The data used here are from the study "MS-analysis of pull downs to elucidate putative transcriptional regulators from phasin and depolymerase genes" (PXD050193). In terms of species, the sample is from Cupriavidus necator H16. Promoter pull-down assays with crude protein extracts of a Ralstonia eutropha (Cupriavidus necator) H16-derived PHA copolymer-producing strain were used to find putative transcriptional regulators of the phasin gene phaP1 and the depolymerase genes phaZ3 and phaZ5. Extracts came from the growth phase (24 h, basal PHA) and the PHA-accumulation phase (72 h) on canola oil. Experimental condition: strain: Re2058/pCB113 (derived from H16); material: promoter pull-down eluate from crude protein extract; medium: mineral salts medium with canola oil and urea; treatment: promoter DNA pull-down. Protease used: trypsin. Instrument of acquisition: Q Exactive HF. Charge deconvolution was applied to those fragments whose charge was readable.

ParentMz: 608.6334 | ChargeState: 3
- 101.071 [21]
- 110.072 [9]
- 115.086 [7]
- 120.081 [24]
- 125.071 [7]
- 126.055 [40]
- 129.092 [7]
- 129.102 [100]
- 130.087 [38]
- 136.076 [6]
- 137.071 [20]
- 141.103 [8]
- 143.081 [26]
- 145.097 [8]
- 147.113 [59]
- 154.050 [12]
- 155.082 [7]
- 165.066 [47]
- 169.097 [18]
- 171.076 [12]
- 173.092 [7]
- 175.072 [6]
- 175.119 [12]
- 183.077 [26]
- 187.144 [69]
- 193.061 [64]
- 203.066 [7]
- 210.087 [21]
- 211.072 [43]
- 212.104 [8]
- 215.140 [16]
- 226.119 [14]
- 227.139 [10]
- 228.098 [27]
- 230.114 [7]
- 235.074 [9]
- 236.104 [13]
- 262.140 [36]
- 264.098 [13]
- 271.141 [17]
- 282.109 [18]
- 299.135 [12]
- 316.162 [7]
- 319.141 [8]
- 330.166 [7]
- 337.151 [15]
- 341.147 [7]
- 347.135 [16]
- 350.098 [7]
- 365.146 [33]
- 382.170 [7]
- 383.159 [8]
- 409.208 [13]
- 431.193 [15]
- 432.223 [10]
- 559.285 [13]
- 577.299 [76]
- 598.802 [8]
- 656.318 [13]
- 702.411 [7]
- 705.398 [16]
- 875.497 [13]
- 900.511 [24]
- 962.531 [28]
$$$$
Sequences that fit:
1) [Acetyl]-QGATLDSM[Oxidation]SGLKPAFDK	low
Observed mass: 1822.878 Da
Interpreted peaks:
147.113 y1 +K
262.140 y2 +D
409.208 y3 +F
577.299 y5 +PA
705.398 y6 +K
875.497 y8 +GL
962.531 y9 +S
598.802 y11++ +SM[Oxidation]
656.318 y12++ +D
171.076 b1 +[Acetyl]-Q
228.098 b2 +G
299.135 b3 +A
129.102 y1-H2O
130.087 y1-NH3
559.285 y5-H2O
210.087 b2-H2O
211.072 b2-NH3
282.109 b3-NH3
382.170 b4-H2O
383.159 b4-NH3
143.081 a1
271.141 a3
141.103 int(PA-CO)
145.097 int(AT-CO)
155.082 int(AT-H2O)
169.097 int(PA)
173.092 int(AT)
175.072 int(DS-CO)
187.144 int(TL-CO)
203.066 int(DS)
212.104 int(GAT-H2O)
215.140 int(TL)
230.114 int(GAT)
235.074 int(SM[Oxidation])
330.166 int(TLD)
431.193 int(PAFD)
101.071 Imm-Q
120.081 Imm-F